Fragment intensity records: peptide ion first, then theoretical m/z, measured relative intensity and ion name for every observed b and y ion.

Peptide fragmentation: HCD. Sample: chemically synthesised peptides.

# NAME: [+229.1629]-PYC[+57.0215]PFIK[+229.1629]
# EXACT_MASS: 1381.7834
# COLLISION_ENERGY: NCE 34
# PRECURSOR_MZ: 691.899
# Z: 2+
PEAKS
376.276  0.900 y1
489.360  0.270 y2
490.286  0.320 b2
636.428  0.100 y3
650.317  0.500 b3
733.481  1.000 y4
893.512  0.290 y5
894.438  0.260 b5
1007.522  0.310 b6
1056.575  0.150 y6

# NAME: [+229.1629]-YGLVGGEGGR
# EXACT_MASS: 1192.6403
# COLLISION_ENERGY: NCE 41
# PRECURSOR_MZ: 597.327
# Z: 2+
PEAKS
175.119  0.810 y1
232.140  0.070 y2
238.117  0.010 y5²⁺
289.162  0.880 y3
316.162  0.050 y7²⁺
393.234  0.340 b1
418.204  0.050 y4
450.255  0.600 b2
475.226  0.100 y5
532.247  0.340 y6
563.339  1.000 b3
631.316  0.270 y7
662.407  0.400 b4
719.429  0.270 b5
744.400  0.120 y8
776.450  0.340 b6
801.421  0.610 y9
905.493  0.240 b7
962.514  0.100 b8

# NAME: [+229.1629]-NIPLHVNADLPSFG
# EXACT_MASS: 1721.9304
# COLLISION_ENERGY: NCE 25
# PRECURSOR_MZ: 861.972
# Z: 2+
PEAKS
223.108  0.070 y2
310.140  0.040 y3
344.213  0.030 b1
407.193  0.350 y4
457.297  0.110 b2
509.306  0.140 b7²⁺
520.277  0.040 y5
544.824  0.120 b8²⁺
554.350  0.010 b3
602.338  1.000 b9²⁺
658.880  0.330 b10²⁺
667.434  0.120 b4
707.406  0.080 b11²⁺
750.922  0.050 b12²⁺
804.493  0.100 b5
824.456  0.010 b13²⁺

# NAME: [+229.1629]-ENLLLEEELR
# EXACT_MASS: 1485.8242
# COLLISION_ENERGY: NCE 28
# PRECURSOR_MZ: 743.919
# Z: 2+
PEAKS
175.119  0.370 y1
288.203  1.000 y2
359.213  0.260 b1
417.246  0.210 y3
473.256  0.120 b2
546.288  0.320 y4
586.340  0.220 b3
675.331  0.070 y5
699.424  0.340 b4
788.415  0.120 y6
812.508  0.220 b5
901.499  0.140 y7
941.551  0.390 b6
1014.583  0.040 y8
1070.593  0.210 b7
1128.626  0.200 y9
1199.636  0.610 b8
1312.720  0.130 b9

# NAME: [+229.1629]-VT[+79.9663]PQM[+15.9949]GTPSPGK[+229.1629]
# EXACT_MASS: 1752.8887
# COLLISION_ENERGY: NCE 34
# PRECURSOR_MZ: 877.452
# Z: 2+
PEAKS
329.239  0.370 b1
376.276  0.220 y1
433.297  0.040 y2
510.253  0.470 b2
530.350  0.810 y3
617.382  0.070 y4
622.829  0.070 y10²⁺
714.435  1.000 y5
735.364  0.070 b4
815.482  0.130 y6
872.504  0.220 y7
1019.539  0.070 y8
1244.651  0.400 y10

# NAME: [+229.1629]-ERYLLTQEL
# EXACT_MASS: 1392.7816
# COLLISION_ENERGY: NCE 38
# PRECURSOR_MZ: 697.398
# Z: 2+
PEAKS
132.102  0.300 y1
261.145  0.050 y2
359.213  0.120 b1
389.203  0.060 y3
396.234  0.250 b4²⁺
452.776  0.310 b5²⁺
490.251  0.030 y4
503.300  0.430 b6²⁺
515.314  0.130 b2
567.329  1.000 b7²⁺
603.335  0.010 y5
631.851  1.000 b8²⁺
678.377  0.060 b3
791.461  0.140 b4
904.545  0.180 b5
1005.593  0.150 b6
1035.583  0.050 y8
1133.652  0.110 b7
1262.694  0.030 b8

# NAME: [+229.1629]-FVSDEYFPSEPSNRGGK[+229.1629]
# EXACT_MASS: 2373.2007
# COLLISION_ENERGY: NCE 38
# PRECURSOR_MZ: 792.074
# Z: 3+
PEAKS
323.714  0.030 y4²⁺
376.276  0.390 y1
377.239  0.470 b1
380.735  0.030 y5²⁺
433.297  0.060 y2
472.777  1.000 y7²⁺
476.307  0.240 b2
490.319  0.190 y3
563.339  0.090 b3
629.341  0.440 y10²⁺
678.366  0.470 b4
702.875  0.130 y11²⁺
784.407  0.170 y12²⁺
807.409  0.410 b5
848.928  0.280 y13²⁺
906.442  0.050 y14²⁺
944.547  0.180 y7
949.958  0.100 y15²⁺
970.472  0.290 b6
971.463  0.150 b15²⁺
999.492  0.160 y16²⁺
1117.540  0.220 b7
1160.622  0.050 y9
1257.675  0.230 y10
1430.668  0.040 b10

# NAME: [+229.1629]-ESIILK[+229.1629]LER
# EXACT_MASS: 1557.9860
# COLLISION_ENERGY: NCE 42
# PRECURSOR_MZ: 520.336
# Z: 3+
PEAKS
175.119  1.000 y1
304.162  0.060 y2
359.213  0.210 b1
387.755  0.040 y4²⁺
417.246  0.070 y3
444.297  0.050 y5²⁺
446.245  0.390 b2
500.839  0.060 y6²⁺
557.381  0.050 y7²⁺
559.329  0.530 b3
571.881  0.600 b6²⁺
600.898  0.320 y8²⁺
628.423  0.160 b7²⁺
672.413  0.380 b4
692.944  0.360 b8²⁺
774.503  0.050 y4
785.497  0.120 b5
887.588  0.060 y5
1000.672  0.050 y6
1200.788  0.030 y8

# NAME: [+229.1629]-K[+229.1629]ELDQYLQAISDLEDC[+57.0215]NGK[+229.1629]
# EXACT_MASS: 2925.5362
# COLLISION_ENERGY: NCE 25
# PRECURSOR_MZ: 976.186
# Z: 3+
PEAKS
376.276  0.150 y1
433.297  0.200 y2
472.794  0.300 b4²⁺
532.766  0.040 y7²⁺
536.824  0.030 b5²⁺
547.340  0.100 y3
618.355  0.150 b6²⁺
633.795  0.090 y9²⁺
674.897  0.340 b7²⁺
707.371  0.250 y4
738.927  0.630 b8²⁺
774.445  1.000 b9²⁺
789.885  0.040 y12²⁺
822.398  0.330 y5
830.987  0.970 b10²⁺
874.503  0.390 b11²⁺
932.017  0.600 b12²⁺
951.440  0.390 y6
988.559  0.370 b13²⁺
1053.080  0.360 b14²⁺
1064.524  0.200 y7
1072.640  0.040 b5
1110.594  0.360 b15²⁺
1179.551  0.230 y8
1190.609  0.100 b16²⁺
1235.704  0.070 b6
1247.630  0.130 b17²⁺
1266.583  0.670 y9
1348.788  0.070 b7
1379.667  0.150 y10
1450.704  0.110 y11
1476.846  0.060 b8
1547.883  0.040 b9

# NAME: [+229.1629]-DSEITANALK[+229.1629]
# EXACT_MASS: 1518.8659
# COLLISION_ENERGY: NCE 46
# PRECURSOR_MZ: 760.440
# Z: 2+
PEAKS
345.197  0.460 b1
376.276  0.470 y1
432.229  0.280 b2
489.360  0.160 y2
560.397  0.090 y3
561.272  1.000 b3
674.356  0.270 b4
745.477  0.040 y5
775.404  0.210 b5
846.441  0.100 b6
960.484  0.120 b7
1031.521  0.030 b8

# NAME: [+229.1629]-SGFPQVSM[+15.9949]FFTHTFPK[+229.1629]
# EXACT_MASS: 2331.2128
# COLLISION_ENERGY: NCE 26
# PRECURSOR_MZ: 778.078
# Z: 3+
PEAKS
317.202  0.040 b1
376.276  0.390 y1
429.755  0.450 y5²⁺
473.328  1.000 y2
480.279  0.190 y6²⁺
521.292  0.290 b3
553.813  0.080 y7²⁺
620.397  0.750 y3
627.348  0.050 y8²⁺
721.445  0.670 y4
744.381  0.120 y10²⁺
746.403  0.190 b5
806.395  0.350 b12²⁺
845.472  0.210 b6
856.919  0.650 b13²⁺
858.503  0.360 y5
906.471  0.190 y13²⁺
930.453  0.370 b14²⁺
959.551  0.200 y6
1008.516  0.070 y15²⁺
1079.539  0.110 b8
1226.608  0.100 b9
1373.676  0.130 b10
1474.724  0.170 b11

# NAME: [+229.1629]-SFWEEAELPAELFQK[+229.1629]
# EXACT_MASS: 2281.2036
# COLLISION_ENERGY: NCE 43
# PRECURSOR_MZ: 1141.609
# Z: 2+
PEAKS
317.202  0.990 b1
376.276  0.660 y1
464.271  1.000 b2
504.334  0.410 y2
650.350  0.540 b3
651.403  0.380 y3
764.487  0.240 y4
779.393  0.770 b4
893.529  0.100 y5
908.435  0.870 b5
979.472  0.690 b6
1061.619  0.410 y7
1108.515  0.860 b7
1174.703  0.080 y8
1221.599  0.260 b8
1518.731  0.040 b11

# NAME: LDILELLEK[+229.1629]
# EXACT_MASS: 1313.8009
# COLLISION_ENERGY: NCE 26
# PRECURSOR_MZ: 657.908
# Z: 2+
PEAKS
229.118  0.060 b2
342.202  0.400 b3
376.276  0.440 y1
455.286  0.150 b4
487.310  0.120 y6²⁺
505.318  1.000 y2
543.852  0.020 y7²⁺
584.329  0.410 b5
618.402  0.880 y3
697.413  0.380 b6
731.486  0.560 y4
810.497  0.100 b7
860.529  0.490 y5
939.540  0.030 b8
973.613  0.180 y6